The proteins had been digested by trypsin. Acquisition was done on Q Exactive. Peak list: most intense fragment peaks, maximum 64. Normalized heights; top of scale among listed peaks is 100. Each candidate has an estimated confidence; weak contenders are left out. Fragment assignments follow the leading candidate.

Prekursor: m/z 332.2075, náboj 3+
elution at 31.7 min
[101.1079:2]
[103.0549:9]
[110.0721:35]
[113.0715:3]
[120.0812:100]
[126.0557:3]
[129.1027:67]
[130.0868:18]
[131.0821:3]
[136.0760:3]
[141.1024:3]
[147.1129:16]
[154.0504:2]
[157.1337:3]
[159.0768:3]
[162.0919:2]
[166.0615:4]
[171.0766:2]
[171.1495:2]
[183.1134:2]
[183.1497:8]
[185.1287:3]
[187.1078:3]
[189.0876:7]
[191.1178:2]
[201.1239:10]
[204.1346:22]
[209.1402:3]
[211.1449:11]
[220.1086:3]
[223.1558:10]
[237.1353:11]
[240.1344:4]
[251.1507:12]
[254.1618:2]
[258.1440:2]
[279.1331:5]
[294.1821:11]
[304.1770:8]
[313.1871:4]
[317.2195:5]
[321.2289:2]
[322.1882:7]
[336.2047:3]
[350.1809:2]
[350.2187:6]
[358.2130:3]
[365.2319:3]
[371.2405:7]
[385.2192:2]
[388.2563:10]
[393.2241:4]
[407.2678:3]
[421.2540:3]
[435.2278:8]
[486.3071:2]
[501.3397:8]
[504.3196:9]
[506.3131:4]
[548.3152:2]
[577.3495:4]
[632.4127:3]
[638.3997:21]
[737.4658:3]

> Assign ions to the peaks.
y1 = 147.1129, y2 = 204.1346, y3 = 317.2195, y4 = 388.2563, y5 = 501.3397, y6 = 638.3997, y7 = 737.4658, b2 = 159.0768, b3 = 258.1440, y1-H2O = 129.1027, y1-NH3 = 130.0868, y2-NH3 = 187.1078, b3-H2O = 240.1344, a2 = 131.0821, internal-HLA = 322.1882, internal-VVH = 336.2047, internal-VHL = 350.2187, internal-GVVH = 393.2241, internal-VHLA = 421.2540, K immonium = 101.1079, H immonium = 110.0721

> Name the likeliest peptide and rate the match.
TGVVHLAIGK
Assignment confidence: confident, 99%

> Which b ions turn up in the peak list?
b2 and b3.